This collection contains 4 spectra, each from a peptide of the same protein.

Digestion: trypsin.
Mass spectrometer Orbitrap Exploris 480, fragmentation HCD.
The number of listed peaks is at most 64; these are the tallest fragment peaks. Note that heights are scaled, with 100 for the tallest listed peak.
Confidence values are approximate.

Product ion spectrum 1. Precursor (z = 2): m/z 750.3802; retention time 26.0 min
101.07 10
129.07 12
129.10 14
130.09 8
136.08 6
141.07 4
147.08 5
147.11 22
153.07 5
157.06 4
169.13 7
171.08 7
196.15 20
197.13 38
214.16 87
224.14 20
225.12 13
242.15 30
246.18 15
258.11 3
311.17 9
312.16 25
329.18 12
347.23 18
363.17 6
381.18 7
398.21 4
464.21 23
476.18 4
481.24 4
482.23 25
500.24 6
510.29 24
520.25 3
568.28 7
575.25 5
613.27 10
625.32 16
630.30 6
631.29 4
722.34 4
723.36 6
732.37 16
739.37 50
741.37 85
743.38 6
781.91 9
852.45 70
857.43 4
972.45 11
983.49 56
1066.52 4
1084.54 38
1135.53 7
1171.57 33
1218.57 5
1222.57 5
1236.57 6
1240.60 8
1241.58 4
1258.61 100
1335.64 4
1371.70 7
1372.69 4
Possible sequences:
- QLSSTMLNDYTVK	0.99
Matched peaks:
a1: 101.07
y1-H2O: 129.10
y1-NH3: 130.09
immonium Y: 136.08
y1: 147.11
a2: 214.16
b2-H2O: 224.14
b2-NH3: 225.12
b2: 242.15
y2: 246.18
b3-H2O: 311.17
b3-NH3: 312.16
b3: 329.18
y3: 347.23
b4-H2O: 398.21
b5-NH3: 500.24
y4: 510.29
y5: 625.32
b6-H2O: 630.30
y6-NH3: 722.34
y6: 739.37
p-H2O 2+: 741.37
b7-H2O: 743.38
y7: 852.45
b8-H2O: 857.43
b9-H2O: 972.45
y8: 983.49
y9-H2O: 1066.52
y9: 1084.54
y10: 1171.57
b11-H2O: 1236.57
y11-H2O: 1240.60
y11-NH3: 1241.58
y11: 1258.61

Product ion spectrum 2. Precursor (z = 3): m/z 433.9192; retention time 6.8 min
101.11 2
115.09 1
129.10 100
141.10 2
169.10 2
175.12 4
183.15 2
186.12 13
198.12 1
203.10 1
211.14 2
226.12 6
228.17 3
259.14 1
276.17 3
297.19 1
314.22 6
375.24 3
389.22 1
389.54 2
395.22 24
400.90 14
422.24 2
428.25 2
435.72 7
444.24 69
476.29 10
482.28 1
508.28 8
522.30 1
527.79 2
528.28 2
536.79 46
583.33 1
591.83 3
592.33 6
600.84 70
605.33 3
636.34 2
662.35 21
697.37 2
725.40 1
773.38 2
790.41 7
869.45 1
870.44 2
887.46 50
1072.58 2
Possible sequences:
- VKGKPQGETVTR	0.99
Matched peaks:
immonium K: 101.11
y1: 175.12
KG internal: 186.12
PQ-CO internal: 198.12
b2-NH3: 211.14
PQ internal: 226.12
b2: 228.17
y2-NH3: 259.14
y2: 276.17
KGK internal: 314.22
y3: 375.24
y11 3+: 400.90
p-NH3 3+: 428.25
y8-NH3 2+: 435.72
y8 2+: 444.24
y4: 476.29
y9 2+: 508.28
y10-H2O 2+: 527.79
y10-NH3 2+: 528.28
y10 2+: 536.79
y11-H2O 2+: 591.83
y11-NH3 2+: 592.33
y11 2+: 600.84
y5: 605.33
y6: 662.35
y7-NH3: 773.38
y7: 790.41
y8-H2O: 869.45
y8-NH3: 870.44
y8: 887.46
y10: 1072.58

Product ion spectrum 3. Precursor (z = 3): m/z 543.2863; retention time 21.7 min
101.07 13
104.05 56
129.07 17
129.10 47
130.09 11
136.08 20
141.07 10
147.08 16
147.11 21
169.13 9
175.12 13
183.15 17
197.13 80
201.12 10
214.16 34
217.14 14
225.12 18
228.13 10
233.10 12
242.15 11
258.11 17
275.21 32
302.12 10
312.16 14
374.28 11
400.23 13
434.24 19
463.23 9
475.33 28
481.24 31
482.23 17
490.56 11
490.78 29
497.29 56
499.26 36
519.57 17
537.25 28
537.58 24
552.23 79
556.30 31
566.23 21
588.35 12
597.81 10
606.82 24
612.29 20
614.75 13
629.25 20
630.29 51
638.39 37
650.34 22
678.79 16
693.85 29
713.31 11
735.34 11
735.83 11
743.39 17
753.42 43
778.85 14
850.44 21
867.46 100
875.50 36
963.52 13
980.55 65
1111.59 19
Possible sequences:
- QLSSTMLNDYTVKK	0.99
Matched peaks:
a1: 101.07
immonium M: 104.05
y1-H2O: 129.10
y1-NH3: 130.09
immonium Y: 136.08
y1: 147.11
LS internal: 201.12
a2: 214.16
b2-NH3: 225.12
LN internal: 228.13
TM internal: 233.10
b2: 242.15
y2: 275.21
b3-NH3: 312.16
y3: 374.28
y7 2+: 434.24
y4: 475.33
y8 2+: 490.78
b5-H2O: 499.26
y9 2+: 556.30
y10-H2O 2+: 597.81
y10 2+: 606.82
b6-H2O: 630.29
y5: 638.39
y11 2+: 650.34
y12 2+: 693.85
y6: 753.42
y7-NH3: 850.44
y7: 867.46
y8-NH3: 963.52
y8: 980.55
y9: 1111.59

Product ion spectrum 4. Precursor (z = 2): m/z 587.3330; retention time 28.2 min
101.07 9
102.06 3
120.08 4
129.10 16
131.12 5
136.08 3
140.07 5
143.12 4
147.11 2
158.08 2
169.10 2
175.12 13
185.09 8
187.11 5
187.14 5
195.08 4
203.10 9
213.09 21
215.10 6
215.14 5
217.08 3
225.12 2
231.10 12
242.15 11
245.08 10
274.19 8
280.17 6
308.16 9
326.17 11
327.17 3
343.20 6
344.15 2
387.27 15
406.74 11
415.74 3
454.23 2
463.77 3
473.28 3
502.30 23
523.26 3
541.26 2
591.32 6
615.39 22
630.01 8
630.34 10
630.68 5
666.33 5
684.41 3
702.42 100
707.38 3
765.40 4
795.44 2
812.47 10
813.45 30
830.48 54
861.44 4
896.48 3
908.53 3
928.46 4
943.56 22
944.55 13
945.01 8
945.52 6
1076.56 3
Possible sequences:
- ETLQSLDIVR	0.99
Matched peaks:
immonium Q: 101.07
a1: 102.06
y1: 175.12
TL-CO internal: 187.14
a2: 203.10
b2-H2O: 213.09
TL internal: 215.14
b2: 231.10
LQ internal: 242.15
y2: 274.19
b3-H2O: 326.17
y6-NH3 2+: 343.20
y3: 387.27
y7-H2O 2+: 406.74
y7 2+: 415.74
b4-H2O: 454.23
y8-NH3 2+: 463.77
y4: 502.30
b5-H2O: 541.26
y5: 615.39
y6-H2O: 684.41
y6: 702.42
y7-H2O: 812.47
y7-NH3: 813.45
y7: 830.48
y8: 943.56

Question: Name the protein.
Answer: NADH-quinone oxidoreductase subunit D (C3Y92_19015, A0A4P6HQX4, Solidesulfovibrio carbinolicus).

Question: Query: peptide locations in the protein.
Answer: QLSSTMLNDYTVK (181-193), QLSSTMLNDYTVKK (181-194), ETLQSLDIVR (259-268), VKGKPQGETVTR (283-294).

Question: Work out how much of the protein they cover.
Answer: The covered part amounts to 36 of 358 residues (10%).